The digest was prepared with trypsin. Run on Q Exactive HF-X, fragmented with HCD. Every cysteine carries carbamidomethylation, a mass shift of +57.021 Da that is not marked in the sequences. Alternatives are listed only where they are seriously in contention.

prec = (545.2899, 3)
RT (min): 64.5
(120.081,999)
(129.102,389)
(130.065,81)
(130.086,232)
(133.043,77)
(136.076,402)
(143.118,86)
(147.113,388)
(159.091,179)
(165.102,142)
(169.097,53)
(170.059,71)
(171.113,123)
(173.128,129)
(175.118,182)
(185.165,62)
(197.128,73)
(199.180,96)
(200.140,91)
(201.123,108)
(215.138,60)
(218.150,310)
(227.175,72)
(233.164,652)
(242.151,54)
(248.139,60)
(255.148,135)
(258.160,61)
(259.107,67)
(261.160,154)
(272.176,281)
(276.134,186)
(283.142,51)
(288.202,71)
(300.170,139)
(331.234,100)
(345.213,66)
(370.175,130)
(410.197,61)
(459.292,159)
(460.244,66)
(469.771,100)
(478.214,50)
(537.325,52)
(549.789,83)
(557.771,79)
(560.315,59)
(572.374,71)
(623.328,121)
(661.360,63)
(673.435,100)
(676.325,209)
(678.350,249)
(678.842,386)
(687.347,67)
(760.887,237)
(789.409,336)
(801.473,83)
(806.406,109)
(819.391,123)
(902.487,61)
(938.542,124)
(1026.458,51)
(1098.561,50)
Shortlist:
- IFQFCHQTIGALAK | 99%
PTMs: only the fixed ones | Molecular formula: C75H116N20O19S | Calculated mass: 1632.8446 Da | Error: +2.0 ppm | Explained intensity: 60% | Bond coverage: 11 of 13 | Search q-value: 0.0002 | Residues whose order the peaks leave open: Q7-T8, G10-A11
Peaks accounted for: 120.08 = imm(F), 129.10 = y1-H2O, 130.09 = y1-NH3, 133.04 = imm(C(cam)), 143.12 = internal-IG-CO, 147.11 = y1, 171.11 = internal-IG, 197.13 = internal-TI-H2O, 200.14 = y2-H2O, 201.12 = y2-NH3, 215.14 = internal-TI, 218.15 = y2, 233.16 = a2, 242.15 = internal-IGA, 248.14 = internal-FQ-CO, 261.16 = b2, 276.13 = internal-FQ, 331.23 = y3, 459.29 = y5, 469.77 = y9++, 549.79 = y10++, 572.37 = y6, 623.33 = y11++, 678.35 = y12-H2O++, 678.84 = y12-NH3++, 687.35 = y12++, 760.89 = y13++, 801.47 = y8, 938.54 = y9, 1098.56 = y10